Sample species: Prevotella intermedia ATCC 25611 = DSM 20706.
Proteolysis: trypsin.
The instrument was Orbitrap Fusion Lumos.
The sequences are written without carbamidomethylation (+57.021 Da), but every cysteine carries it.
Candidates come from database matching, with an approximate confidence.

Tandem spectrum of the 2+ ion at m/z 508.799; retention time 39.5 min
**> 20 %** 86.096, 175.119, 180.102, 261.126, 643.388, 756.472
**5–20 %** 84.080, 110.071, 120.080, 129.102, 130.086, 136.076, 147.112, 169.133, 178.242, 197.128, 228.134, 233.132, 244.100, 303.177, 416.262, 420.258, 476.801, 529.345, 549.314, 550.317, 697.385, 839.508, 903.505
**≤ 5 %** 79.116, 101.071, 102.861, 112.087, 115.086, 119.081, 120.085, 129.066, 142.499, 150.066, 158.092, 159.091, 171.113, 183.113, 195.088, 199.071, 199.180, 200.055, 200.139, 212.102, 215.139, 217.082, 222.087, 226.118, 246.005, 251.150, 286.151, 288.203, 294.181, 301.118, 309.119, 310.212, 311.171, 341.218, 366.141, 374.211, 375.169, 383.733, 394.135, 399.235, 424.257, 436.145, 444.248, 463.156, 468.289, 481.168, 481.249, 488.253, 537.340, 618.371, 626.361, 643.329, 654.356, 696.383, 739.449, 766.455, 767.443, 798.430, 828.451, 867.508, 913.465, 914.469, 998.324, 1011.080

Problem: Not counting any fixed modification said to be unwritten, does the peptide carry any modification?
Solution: Yes, list oxidation on M2.

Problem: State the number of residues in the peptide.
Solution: The peptide has 8 residues.

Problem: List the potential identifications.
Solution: LM(+15.99)LNILQR
ID confidence: 0.99

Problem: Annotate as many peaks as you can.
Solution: 756.472 y6; 86.096 immonium L/I; 643.388 y5; 261.126 b2; 175.119 y1; 197.128 b2-64; 416.262 y3; 476.801 parent-64^2; 529.345 y4; 839.508 y7-64; 303.177 y2; 903.505 y7; 233.132 a2; 228.134 internal LN; 626.361 y5-17; 399.235 y3-17; 341.218 internal LNI; 286.151 y2-17; 739.449 y6-17; 374.211 b3; 158.092 y1-17; 310.212 b3-64; 101.071 immonium Q; 375.169 internal M(+15.99)LN; 112.087 immonium R-17; 488.253 b4; 537.340 b5-64; 200.139 internal LN-28; 424.257 b4-64

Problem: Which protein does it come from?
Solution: Probable nicotinate-nucleotide pyrophosphorylase [carboxylating] (nadC, A0A2G8IBP2), residues 100 to 107 (not unique: other genes encoding it, 2).

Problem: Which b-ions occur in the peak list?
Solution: b2, b3 and b4.

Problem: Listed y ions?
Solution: y1, y2, y3, y4, y5, y6 and y7.

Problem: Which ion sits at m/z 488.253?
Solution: For m/z 488.253, the assignment is b4: the first 4 residues (LMLN), charge 1+.